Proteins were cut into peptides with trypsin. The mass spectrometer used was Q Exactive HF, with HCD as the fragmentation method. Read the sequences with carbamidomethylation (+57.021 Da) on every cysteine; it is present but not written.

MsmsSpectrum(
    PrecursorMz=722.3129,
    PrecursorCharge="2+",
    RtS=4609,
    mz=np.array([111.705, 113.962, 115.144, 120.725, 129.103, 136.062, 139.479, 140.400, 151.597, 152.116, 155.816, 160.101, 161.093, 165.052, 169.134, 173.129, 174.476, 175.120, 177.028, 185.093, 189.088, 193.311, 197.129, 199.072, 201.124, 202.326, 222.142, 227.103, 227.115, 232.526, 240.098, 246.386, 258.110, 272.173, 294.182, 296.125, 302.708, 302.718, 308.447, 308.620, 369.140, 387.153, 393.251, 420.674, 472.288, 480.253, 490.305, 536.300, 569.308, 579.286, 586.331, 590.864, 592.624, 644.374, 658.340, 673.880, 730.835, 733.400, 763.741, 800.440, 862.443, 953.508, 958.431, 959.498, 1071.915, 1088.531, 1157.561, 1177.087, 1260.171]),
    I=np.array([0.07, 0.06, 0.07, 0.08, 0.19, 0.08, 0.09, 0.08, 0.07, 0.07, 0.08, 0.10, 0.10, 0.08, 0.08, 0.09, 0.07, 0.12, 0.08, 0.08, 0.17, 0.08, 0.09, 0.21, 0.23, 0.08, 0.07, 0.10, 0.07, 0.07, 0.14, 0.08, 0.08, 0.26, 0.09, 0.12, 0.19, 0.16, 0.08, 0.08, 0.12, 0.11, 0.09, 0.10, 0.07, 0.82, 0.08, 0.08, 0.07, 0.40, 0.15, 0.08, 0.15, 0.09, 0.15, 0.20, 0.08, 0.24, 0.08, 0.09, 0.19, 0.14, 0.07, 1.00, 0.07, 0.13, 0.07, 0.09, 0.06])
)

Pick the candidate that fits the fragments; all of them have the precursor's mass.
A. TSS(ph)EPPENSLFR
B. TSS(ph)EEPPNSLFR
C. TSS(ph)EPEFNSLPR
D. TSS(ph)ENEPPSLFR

Option C. b and y ions that find a matching peak: 6 for A, 6 for B, 10 for C and 5 for D.

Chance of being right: 98%
Marked peaks: 959.498 [y_8] | 480.253 [y_8++] | 579.286 [y_10-H3PO4++] | 272.173 [y_2] | 733.400 [y_6] | 201.124 [int(SL)] | 862.443 [y_7] | 189.088 [b_2] | 586.331 [y_5] | 1088.531 [y_9] | 175.120 [y_1] | 387.153 [b_4-H3PO4] | 227.103 [int(EP)] | 161.093 [a_2] | 173.129 [int(SL-CO)] | 258.110 [b_3-H3PO4] | 1157.561 [y_10-H3PO4] | 472.288 [y_4] | 569.308 [y_5-NH3]